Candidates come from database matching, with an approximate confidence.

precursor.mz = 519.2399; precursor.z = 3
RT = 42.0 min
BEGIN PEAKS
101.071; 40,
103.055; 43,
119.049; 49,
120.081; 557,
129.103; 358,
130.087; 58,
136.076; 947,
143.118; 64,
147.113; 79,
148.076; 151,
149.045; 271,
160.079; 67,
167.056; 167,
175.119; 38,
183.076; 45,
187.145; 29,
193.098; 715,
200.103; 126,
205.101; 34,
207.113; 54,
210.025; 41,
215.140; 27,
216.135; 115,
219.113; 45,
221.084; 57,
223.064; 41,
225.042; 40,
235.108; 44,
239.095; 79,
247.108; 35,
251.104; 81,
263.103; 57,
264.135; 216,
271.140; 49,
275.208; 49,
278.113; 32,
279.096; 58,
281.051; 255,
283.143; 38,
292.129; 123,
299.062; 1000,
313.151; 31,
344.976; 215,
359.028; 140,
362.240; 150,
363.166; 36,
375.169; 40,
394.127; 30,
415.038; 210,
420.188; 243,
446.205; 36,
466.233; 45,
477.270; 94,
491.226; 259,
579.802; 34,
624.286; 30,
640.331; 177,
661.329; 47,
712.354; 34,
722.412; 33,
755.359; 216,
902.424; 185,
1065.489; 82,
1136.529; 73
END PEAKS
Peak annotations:
101.071  Q immonium
120.081  F immonium
129.103  y1-H2O
130.087  y1-NH3
136.076  Y immonium
147.113  y1
193.098  a1
200.103  internal-AQ
207.113  internal-AY-CO
216.135  internal-SK
235.108  internal-AY
251.104  internal-DY-CO
263.103  internal-FD
264.135  a2
271.140  internal-AQA
275.208  y2
279.096  internal-DY
292.129  b2
362.240  y3
363.166  internal-QAY
394.127  internal-DYD
420.188  b3
477.270  y4
491.226  b4
624.286  y10-NH3²⁺
640.331  y5
755.359  y6
902.424  y7
1065.489  y8
1136.529  y9
Plausible peptides:
* (cam)-YAQAYFDYDSKK (prob. 0.75)
Observed mass: 1554.698 Da

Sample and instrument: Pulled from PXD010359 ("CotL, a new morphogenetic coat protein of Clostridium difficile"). Taxon: Clostridioides difficile 630. Conditions of this sample: strain: 630; material: spores; extract: total spore proteins, urea 8 M. Protease: trypsin. Spectra were acquired by HCD fragmentation; the instrument was Q Exactive HF.